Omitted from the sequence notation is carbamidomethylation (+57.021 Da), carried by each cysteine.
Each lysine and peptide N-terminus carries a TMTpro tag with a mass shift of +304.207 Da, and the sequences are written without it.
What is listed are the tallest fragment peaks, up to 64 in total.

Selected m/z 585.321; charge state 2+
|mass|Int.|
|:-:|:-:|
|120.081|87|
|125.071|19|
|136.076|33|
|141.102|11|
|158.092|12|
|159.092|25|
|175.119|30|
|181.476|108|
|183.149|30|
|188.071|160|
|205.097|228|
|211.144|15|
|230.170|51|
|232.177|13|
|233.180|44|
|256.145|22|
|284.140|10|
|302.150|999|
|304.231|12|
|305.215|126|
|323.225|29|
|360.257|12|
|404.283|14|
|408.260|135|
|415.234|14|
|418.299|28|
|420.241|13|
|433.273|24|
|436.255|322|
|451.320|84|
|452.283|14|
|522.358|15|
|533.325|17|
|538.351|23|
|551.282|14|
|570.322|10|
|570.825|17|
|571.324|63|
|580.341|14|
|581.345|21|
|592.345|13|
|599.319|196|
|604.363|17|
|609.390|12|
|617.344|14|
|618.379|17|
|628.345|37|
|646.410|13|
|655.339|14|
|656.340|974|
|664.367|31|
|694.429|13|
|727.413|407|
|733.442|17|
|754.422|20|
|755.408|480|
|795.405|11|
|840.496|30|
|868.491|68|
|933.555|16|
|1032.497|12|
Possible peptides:
1. MYGVLPW (near certain)
PTMs: only the fixed ones; Chemical formula: C51[13C]7H85N9[15N]2O12S; Neutral mass: 1168.627 Da; Termini: one end was not made by the enzyme
Fragment matches: imm(Y) (136.08), imm(W) (159.09), int(LP-CO) (183.15), y1 (205.10), int(LP) (211.14), y2-H2O (284.14), y2 (302.15), cleaved tag (305.22), a1 (408.26), y3 (415.23), b1 (436.26), y5 (571.32), b2 (599.32), a3 (628.35), b3 (656.34), a4 (727.41), b4 (755.41), a5 (840.50), b5 (868.49)

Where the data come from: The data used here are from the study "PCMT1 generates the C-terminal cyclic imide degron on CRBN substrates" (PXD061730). Organisms in this study: Homo sapiens and Mus musculus. Sample details: run type: fraction series; material: hippocampus; tmt channels: wild type and Crbn knockout mice (4 each); fraction: 7. The protein sample was treated with trypsin for digestion. Acquisition details: instrument Orbitrap Eclipse, fragmentation HCD.